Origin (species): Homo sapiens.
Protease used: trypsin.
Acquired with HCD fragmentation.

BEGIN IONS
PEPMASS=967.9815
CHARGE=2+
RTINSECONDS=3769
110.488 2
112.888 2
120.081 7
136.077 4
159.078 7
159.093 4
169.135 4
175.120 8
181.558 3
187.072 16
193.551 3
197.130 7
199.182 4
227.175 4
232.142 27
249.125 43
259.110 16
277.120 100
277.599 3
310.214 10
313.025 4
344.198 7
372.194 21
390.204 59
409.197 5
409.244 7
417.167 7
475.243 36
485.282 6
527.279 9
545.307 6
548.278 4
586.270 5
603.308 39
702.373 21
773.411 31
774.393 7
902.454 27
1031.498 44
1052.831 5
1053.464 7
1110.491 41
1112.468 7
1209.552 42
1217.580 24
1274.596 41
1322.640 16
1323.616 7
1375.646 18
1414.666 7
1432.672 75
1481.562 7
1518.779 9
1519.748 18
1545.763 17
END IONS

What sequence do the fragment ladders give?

The precursor m/z of 967.9815 at charge 2+ translates to a neutral mass of 1933.948 Da.

Here is the y series, read from the C-terminus and starting from water plus a proton (19.018):
y1 175.120: +156.102 = R
y2 232.142: +57.022 = G
y4 475.243: +243.101 = a gap, perhaps D + Q, or E + N, or G + W
y5 603.308: +128.065 = Q
y6 702.373: +99.065 = V
y7 773.411: +71.038 = A
y8 902.454: +129.043 = E
y9 1031.498: +129.044 = E
y10 1217.580: +186.082 = W
y11 1274.596: +57.016 = G
y12 1375.646: +101.050 = T
y13 1432.672: +57.026 = G
y14 1545.763: +113.091 = L/I
Beyond the last y ion, up to the whole peptide (MH+): 389.19 = an unresolved gap

b ladder as read from the N-terminus, with a proton (1.007) as the base:
b2 277.120: +276.113 = a gap, perhaps E + F
b3 390.204: +113.084 = L/I

Reading, N- to C-terminus: <gap 276.113>LLGTGWEEAVQ<gap 243.101>GR (unresolved stretches are given as masses). L is written for L/I.

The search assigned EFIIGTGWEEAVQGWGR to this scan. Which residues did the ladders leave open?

- EF: calculated 276.111, observed 276.113
- GW: calculated 243.101, observed 243.101
Peptide mass: 1933.932 Da (calculated).

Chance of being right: 99%
Peaks accounted for:
175.12 → y(1)
232.14 → y(2)
475.24 → y(4)
603.31 → y(5)
702.37 → y(6)
773.41 → y(7)
902.45 → y(8)
1031.50 → y(9)
1217.58 → y(10)
1274.60 → y(11)
1375.65 → y(12)
1432.67 → y(13)
1545.76 → y(14)
277.12 → b(2)
390.20 → b(3)
1414.67 → y(13)-H2O
259.11 → b(2)-H2O
372.19 → b(3)-H2O
485.28 → b(4)-H2O
249.13 → a(2)
159.08 → int GT
199.18 → int II-CO
227.18 → int II
120.08 → F immonium
159.09 → W immonium